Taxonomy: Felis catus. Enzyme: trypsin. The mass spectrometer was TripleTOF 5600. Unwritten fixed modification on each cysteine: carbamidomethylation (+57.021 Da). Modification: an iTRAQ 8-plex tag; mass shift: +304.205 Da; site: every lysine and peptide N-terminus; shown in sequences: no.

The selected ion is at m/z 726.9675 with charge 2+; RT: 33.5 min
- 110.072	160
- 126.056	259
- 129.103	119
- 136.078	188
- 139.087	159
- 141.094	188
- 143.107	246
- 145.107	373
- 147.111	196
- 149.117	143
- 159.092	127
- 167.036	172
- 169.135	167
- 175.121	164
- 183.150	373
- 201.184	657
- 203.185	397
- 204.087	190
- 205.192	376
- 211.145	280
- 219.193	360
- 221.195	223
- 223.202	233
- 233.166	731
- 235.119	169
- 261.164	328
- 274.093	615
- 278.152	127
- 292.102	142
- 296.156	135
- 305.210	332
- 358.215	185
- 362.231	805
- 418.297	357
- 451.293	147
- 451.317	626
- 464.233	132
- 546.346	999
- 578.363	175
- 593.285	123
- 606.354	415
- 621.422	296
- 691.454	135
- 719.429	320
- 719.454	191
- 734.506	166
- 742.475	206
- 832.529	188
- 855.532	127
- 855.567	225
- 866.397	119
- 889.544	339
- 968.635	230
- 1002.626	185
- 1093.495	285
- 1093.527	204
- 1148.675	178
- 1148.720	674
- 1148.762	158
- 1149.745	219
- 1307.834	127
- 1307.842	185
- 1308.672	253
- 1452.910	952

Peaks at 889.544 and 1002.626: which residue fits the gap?
A residue mass of 113.084, that of leucine or isoleucine (L/I), matches the observed gap of 113.082.

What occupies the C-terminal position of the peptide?
The residue is lysine (K).

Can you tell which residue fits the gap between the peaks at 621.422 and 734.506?
That is a gap of 113.084, so it matches leucine or isoleucine (L/I) (residue mass 113.084).

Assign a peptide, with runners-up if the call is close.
{"GPFLLGIK": "high"}

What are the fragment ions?
451.317: y1
621.422: y3
734.506: y4
362.231: b1
606.354: b3
832.529: b5
889.544: b6
1002.626: b7
578.363: a3
305.210: tag ion

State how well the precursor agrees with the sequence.
The error is -8.3 ppm, given a calculated m/z of 726.9735.

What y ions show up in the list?
y1, y3 and y4.

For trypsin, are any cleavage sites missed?
Missed cleavages: none.

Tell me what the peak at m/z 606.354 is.
The identity of the m/z 606.354 peak is b3: the first 3 residues (GPF), charge 1+.